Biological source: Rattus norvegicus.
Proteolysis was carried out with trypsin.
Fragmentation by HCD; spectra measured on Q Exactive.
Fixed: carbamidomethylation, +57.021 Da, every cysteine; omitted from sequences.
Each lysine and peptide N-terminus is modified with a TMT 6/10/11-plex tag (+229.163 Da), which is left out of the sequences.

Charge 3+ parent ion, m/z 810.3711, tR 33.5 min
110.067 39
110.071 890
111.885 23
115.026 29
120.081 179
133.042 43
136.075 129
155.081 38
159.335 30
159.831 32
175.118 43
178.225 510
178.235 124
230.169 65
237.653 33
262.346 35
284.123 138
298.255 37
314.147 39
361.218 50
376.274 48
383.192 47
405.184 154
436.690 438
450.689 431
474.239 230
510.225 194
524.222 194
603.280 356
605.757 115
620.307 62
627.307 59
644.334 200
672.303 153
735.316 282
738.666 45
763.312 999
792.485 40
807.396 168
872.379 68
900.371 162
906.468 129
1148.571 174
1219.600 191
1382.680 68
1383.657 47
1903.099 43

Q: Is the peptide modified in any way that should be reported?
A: Yes, record deamidation on N2.

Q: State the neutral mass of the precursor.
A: 2428.091 Da; that is (m/z − 1.00728) times 3.

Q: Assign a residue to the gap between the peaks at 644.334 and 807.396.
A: The gap equals 163.062 and corresponds to tyrosine (Y), which has a residue mass of 163.063.

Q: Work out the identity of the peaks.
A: y1 +R (175.118); y3 +VS (361.218); y6 +PGE (644.334); y7 +Y (807.396); y8 +V (906.468); y11 +GGQ (1148.571); y12 +A (1219.600); b2 +EN[+0.9840] (474.239); b3 +E (603.280); b4 +C (763.312); b5 +H (900.371); b5^2 (450.689); b6^2 +F (524.222); b7^2 +Y (605.757); y6-17 (627.307); a4 (735.316); a5 (872.379); int PG (155.081); int PGE (284.123); int AGGQ (314.147); int PGEV (383.192); imm. H (110.071); imm. F (120.081); imm. C(cam) (133.042); imm. Y (136.075); whole tag (230.169)

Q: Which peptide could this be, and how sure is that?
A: EN[+0.9840]ECHFYAGGQVYPGEVSR (prob. 0.95)